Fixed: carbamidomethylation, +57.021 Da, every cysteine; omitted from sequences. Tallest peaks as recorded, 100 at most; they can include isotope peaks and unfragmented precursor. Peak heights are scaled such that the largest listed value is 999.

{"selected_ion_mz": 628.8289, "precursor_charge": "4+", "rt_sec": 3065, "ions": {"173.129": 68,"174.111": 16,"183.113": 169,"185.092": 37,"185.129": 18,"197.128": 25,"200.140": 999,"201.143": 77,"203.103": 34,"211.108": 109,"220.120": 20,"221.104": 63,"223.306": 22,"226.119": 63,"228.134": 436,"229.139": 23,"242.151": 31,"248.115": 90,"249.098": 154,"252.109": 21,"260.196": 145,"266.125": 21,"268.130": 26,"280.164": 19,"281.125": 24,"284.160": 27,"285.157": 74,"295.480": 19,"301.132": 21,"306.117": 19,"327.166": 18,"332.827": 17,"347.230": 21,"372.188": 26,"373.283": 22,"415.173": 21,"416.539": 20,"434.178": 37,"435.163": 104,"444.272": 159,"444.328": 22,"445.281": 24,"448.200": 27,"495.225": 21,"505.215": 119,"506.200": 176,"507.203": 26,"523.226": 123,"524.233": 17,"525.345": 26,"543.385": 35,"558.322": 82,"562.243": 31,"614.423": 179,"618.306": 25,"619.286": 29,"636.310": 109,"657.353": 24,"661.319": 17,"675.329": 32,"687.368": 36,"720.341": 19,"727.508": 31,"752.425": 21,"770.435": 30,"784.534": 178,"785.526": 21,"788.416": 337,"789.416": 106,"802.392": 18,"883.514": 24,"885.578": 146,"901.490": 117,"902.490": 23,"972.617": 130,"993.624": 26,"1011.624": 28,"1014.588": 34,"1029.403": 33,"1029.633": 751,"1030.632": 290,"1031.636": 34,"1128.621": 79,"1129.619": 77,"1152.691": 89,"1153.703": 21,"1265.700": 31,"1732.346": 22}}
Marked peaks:
| m/z | ion |
|---|---|
| 260.20 | y(2) +LK |
| 347.23 | y(3) +S |
| 558.32 | y(5) +NP |
| 687.37 | y(6) +E |
| 788.42 | y(7) +T |
| 901.49 | y(8) +I |
| 1014.59 | y(9) +L |
| 1128.62 | y(10) +N |
| 1265.70 | y(11) +H |
| 266.13 | b(2) +QH |
| 523.23 | b(5) +GEA |
| 636.31 | b(6) +I |
| 248.12 | b(2)-H2O |
| 249.10 | b(2)-NH3 |
| 306.12 | b(3)-NH3 |
| 434.18 | b(4)-H2O |
| 435.16 | b(4)-NH3 |
| 505.22 | b(5)-H2O |
| 506.20 | b(5)-NH3 |
| 618.31 | b(6)-H2O |
| 619.29 | b(6)-NH3 |
| 720.34 | b(7)-NH3 |
| 415.17 | internal YHN |
| 448.20 | internal FYH |
| 562.24 | internal FYHN |
| 507.20 | b(5)-NH3 13C |
| 524.23 | b(5) 13C |
| 789.42 | y(7) 13C |
| 902.49 | y(8) 13C |
| 1129.62 | y(10) 13C |
Candidate sequences:
  QHGEAITTVFYHNLITENPSLK (99%)
Modified residues: none
Formula: C113H174N30O35
Calculated mass: 2511.2758 Da
Bonds covered: 12 of 21
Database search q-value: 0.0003
Species: Sordaria macrospora
Measured neutral mass: 2511.286 Da
Order not fixed by the main ion series: Q1-H2, G3-A5, T7-Y11, N18-P19, L21-K22
Probably mixed in: NLGSTGIAVAILK/2 at m/z 628.88, with b(2) 228.13, b(3) 285.16, b(4) 372.19, y(3) 373.28, y(5) 543.39, y(6) 614.42, y(7) 727.51, y(8) 784.53, y(9) 885.58, y(11) 1029.63

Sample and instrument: The biological source of the sample is Sordaria macrospora. The protease used was trypsin. Fragment spectra were generated by HCD and measured on Q Exactive HF.